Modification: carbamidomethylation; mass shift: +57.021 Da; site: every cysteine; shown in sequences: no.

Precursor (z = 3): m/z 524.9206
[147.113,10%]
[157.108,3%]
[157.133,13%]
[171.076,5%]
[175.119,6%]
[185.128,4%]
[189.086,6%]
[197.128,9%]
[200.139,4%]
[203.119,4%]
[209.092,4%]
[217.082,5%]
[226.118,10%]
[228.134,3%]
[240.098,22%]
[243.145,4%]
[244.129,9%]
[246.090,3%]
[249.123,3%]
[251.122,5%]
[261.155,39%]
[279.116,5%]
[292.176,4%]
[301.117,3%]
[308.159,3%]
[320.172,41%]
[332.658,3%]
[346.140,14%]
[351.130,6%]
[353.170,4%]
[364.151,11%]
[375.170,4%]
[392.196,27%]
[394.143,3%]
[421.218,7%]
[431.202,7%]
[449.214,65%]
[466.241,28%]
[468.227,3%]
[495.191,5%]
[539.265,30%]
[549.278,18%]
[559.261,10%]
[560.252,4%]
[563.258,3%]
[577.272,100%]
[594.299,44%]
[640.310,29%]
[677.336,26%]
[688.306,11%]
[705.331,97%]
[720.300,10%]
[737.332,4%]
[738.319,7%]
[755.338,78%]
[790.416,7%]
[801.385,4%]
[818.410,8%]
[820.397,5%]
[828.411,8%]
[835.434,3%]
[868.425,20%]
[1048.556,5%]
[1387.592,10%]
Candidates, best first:
- RYEQQLN(deam)TFMNK - firm
Elemental formula: C68H105N19O22S; Calculated monoisotopic mass: 1571.7402 Da; Mass error: -0.2 ppm; Bonds covered: 10 of 11; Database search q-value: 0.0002; From protein: Acetyl-CoA carboxylase (pod-2, H2L0M0); Taxon: Caenorhabditis elegans; Neutral mass: 1571.740 Da
Matched peaks:
147.113  y1
261.155  y2
392.196  y3
539.265  y4
640.310  y5
755.338  y6
868.425  y7
320.172  b2
449.214  b3
577.272  b4
705.331  b5
353.170  b5++
818.410  b6
243.145  y2-H2O
244.129  y2-NH3
375.170  y3-NH3
737.332  y6-H2O
738.319  y6-NH3
431.202  b3-H2O
559.261  b4-H2O
560.252  b4-NH3
688.306  b5-NH3
801.385  b6-NH3
292.176  a2
421.218  a3
549.278  a4
677.336  a5
790.416  a6
189.086  internal N(deam)T-CO
217.082  internal N(deam)T
246.090  internal MN
249.123  internal TF
251.122  internal FM-CO
279.116  internal FM
346.140  internal N(deam)TF-H2O
364.151  internal N(deam)TF
495.191  internal N(deam)TFM

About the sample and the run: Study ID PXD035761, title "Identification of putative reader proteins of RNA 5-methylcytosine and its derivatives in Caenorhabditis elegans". Organism of origin: Caenorhabditis elegans. Sample conditions: material: whole worm lysate, RNA bait pulldown; time: gravid adult; medium: NGM plates with E. coli HB101. Proteins were digested with trypsin. For these measurements the instrument was Q Exactive. Multiply charged fragments may be listed at their singly charged m/z, since the data were charge-deconvoluted.